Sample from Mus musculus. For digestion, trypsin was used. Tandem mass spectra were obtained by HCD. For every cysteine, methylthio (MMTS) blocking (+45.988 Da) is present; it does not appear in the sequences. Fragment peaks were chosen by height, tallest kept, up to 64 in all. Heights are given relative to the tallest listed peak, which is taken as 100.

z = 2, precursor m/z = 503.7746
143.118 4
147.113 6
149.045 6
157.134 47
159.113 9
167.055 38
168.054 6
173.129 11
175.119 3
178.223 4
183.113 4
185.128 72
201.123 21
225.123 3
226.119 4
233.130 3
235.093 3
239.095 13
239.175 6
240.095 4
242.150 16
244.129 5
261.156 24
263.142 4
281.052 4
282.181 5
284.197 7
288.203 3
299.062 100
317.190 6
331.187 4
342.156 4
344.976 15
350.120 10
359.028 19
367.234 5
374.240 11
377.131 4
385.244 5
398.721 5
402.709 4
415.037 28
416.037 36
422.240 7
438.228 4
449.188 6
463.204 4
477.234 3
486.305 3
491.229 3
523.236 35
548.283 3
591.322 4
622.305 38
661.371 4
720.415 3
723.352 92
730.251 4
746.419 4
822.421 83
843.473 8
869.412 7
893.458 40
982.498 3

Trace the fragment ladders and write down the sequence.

Neutral precursor mass: 1005.535 Da, from m/z 503.7746 at charge 2+.

y series | from C-terminus | start H2O + H+ (19.018):
y1 147.113: +128.095 = K
y2 261.156: +114.043 = N
y3 374.240: +113.084 = L/I
y4 523.236: +148.996 = C(+45.99)
y5 622.305: +99.069 = V
y6 723.352: +101.047 = T
y7 822.421: +99.069 = V
y8 893.458: +71.037 = A
From the last y ion up to MH+: 113.08 = L/I

Stepping through the b ions from the N-terminus, beginning from a proton (1.007):
b2 185.128: +184.121 = a gap, perhaps A + L/I
b3 284.197: +99.069 = V
b4 385.244: +101.047 = T

Peptide matched to the spectrum: LAVTVCINK, computed mass 1005.535 Da. The ladders do not distinguish L from I.

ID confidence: confident
Peaks accounted for: y1 (147.11), y2 (261.16), y3 (374.24), y4 (523.24), y5 (622.31), y6 (723.35), y7 (822.42), y8 (893.46), b2 (185.13), b3 (284.20), b4 (385.24), y2-NH3 (244.13), y7-H2O++ (402.71), y8-H2O++ (438.23), b4-H2O (367.23), a2 (157.13), internal VT-CO (173.13), internal VT-H2O (183.11), internal VT (201.12), internal TVC (350.12), internal CIN (377.13), internal VTVC (449.19), internal TVCI (463.20)